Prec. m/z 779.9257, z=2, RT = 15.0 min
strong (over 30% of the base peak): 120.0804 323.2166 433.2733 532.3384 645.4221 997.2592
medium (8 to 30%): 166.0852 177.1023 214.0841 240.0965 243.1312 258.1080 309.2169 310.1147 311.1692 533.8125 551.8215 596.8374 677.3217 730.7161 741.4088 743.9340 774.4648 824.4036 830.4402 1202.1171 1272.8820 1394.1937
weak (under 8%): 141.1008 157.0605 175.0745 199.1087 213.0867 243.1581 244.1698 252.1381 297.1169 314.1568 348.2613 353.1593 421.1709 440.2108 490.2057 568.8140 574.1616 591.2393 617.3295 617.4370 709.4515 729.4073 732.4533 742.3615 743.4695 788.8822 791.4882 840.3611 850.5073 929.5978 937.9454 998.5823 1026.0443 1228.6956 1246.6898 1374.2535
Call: [TMTpro]-QVIEQLSSGFF - 99%
Share of listed intensity explained: 35%
Cleavages seen: 6 of 10
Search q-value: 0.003
Protein match: Glycogen phosphorylase, muscle form (PYGM, P11217)
Protein positions: 741-751
Species: Homo sapiens
Precursor neutral mass: 1557.837 Da
Cleavage: one end was not made by the enzyme
Stretches of unproven order: Q5-G9
Ion assignments: 120.0804 = imm F, 166.0852 = y1+, 433.2733 = b1+, 532.3384 = b2+, 645.4221 = b3+, 774.4648 = b4+, 998.5823 = b6-NH3+, 1246.6898 = b9+

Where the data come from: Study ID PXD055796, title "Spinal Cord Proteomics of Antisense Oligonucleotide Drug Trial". Biological source: Homo sapiens. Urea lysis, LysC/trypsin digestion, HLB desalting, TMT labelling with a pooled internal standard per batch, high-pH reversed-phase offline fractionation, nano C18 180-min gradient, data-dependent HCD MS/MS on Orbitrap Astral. Experimental condition: run type: fraction series; material: spinal cord tissue; extract: high-pH reversed-phase peptide fraction; fraction: 06. The protease here was trypsin. Instrument: Orbitrap Astral; fragmentation: HCD.